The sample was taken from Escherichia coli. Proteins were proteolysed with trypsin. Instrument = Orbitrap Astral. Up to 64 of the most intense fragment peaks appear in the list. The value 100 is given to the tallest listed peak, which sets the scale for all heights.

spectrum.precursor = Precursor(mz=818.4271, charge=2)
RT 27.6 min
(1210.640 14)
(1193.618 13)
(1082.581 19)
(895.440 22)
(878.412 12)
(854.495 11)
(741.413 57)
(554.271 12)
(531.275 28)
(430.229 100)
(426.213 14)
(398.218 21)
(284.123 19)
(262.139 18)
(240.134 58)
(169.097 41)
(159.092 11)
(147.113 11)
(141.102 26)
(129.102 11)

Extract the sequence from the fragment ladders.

Taking the precursor at m/z 818.4271 with its charge of 2+, we get a neutral mass of 1634.840 Da.

We read the y series from the C-terminus, starting from water plus a proton (19.018):
y1 147.113: +128.095 = K
y2 262.139: +115.026 = D
y4 430.229: +168.090 = a gap that may be A + P (this step gives no order)
y5 531.275: +101.046 = T
y7 741.413: +210.138 = a gap that may be L/I + P (this step gives no order)
y8 854.495: +113.082 = L/I
y10 1082.581: +228.086 = a gap that may be M + P, or N + N (this step gives no order)
y11 1210.640: +128.059 = Q
The last y ion falls 425.21 short of MH+, which corresponds to a gap that this step does not resolve

Starting from a proton (1.007), the b series reads from the N-terminus:
b2 169.097: +168.090 = a gap that may be A + P (this step gives no order)
b3 240.134: +71.037 = A
b4 426.213: +186.079 = W
b5 554.271: +128.058 = Q
b? 895.440: +341.169 = a gap that this step does not resolve

So far the sequence reads [168.090]AWQ[228.086]L[210.138]T[168.090]DK, with masses in place of the unread parts. L is written for L/I.

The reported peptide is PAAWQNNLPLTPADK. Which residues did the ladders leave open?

PA accounts for the 168.090 gap (calc. 168.090).
NN accounts for the 228.086 gap (calc. 228.086).
PL accounts for the 210.138 gap (calc. 210.137).
PA accounts for the 168.090 gap (calc. 168.090).
Calculated mass 1634.842 Da; observed 1634.840 Da.

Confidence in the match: 99%
Ions assigned: y4 430.229 | b3 240.134 | y7 741.413 | b2 169.097 | y5 531.275 | a2 141.102 | b8 895.440 | a4 398.218 | PAD internal 284.123 | y10 1082.581 | y2 262.139 | y11 1210.640 | b4 426.213 | y11-NH3 1193.618 | b5 554.271 | b8-NH3 878.412 | y1 147.113 | imm. W 159.092 | y1-H2O 129.102 | y8 854.495